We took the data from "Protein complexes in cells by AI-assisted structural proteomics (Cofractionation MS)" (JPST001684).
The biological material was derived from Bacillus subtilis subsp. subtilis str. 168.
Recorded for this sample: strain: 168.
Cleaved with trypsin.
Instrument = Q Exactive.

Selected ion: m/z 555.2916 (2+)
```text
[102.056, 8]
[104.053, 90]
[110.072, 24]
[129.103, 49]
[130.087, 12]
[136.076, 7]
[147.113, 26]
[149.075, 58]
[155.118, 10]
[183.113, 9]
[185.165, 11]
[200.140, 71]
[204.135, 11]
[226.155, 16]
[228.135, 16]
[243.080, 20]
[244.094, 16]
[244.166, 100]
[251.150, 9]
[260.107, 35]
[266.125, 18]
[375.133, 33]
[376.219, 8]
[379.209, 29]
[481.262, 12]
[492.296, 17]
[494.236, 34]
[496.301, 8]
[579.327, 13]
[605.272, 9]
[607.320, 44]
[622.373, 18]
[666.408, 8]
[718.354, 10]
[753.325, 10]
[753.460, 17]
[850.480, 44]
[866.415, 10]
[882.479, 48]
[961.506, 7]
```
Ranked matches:
1. MQDLGAHIPK | almost certain, 99%
Explained intensity: 57%; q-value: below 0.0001; Species: Bacillus subtilis; Measured neutral mass: 1108.569 Da
Assignments:
104.053 Imm-M
110.072 Imm-H
129.103 y1-H2O
130.087 y1-NH3
147.113 y1
226.155 y2-H2O
243.080 b2-NH3
244.094 internal QD
244.166 y2
251.150 internal HI
260.107 b2
266.125 internal GAH
375.133 b3
379.209 internal LGAH
481.262 y9-NH3++
622.373 y6
850.480 y8
866.415 b8
961.506 y9-NH3